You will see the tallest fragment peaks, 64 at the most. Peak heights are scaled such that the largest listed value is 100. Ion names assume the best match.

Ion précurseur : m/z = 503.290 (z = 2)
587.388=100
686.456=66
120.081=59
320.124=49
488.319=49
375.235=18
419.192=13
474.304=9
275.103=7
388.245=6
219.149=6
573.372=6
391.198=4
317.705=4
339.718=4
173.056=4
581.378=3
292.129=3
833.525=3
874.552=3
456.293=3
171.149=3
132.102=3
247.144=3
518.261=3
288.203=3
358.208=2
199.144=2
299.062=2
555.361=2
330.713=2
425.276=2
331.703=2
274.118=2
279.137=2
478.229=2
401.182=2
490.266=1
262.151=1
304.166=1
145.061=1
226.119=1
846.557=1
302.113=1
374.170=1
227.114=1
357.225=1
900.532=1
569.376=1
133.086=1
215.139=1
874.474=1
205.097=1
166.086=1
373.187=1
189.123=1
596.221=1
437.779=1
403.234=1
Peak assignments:
132.102 y1 +I
288.203 y2 +R
375.235 y3 +S
488.319 y4 +I
587.388 y5 +V
686.456 y6 +V
833.525 y7 +F
173.056 b2 +DG
320.124 b3 +F
419.192 b4 +V
518.261 b5 +V
874.474 b8 +ISR
357.225 y3-H2O
358.208 y3-NH3
569.376 y5-H2O
302.113 b3-H2O
401.182 b4-H2O
145.061 a2
292.129 a3
391.198 a4
490.266 a5
171.149 internal VV-CO
199.144 internal VV
205.097 internal GF
219.149 internal FV-CO
247.144 internal FV
304.166 internal GFV
403.234 internal GFVV
456.293 internal VISR
120.081 Imm-F
Best hit: DGFVVISRI
Probability: 0.99
Modified residues: none | Calculated mass: 1004.5655 Da | Share of listed intensity explained: 85% | Backbone bonds with an ion: 7 of 8 | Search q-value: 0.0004 | Observed mass: 1004.565 Da

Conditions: Origin (species): Homo sapiens. Experimental condition: extract: HLA-I bound peptides (immunoprecipitation). A protease was not used on the sample before the peptides were measured. Which instrument and fragmentation? Orbitrap Fusion Lumos and HCD.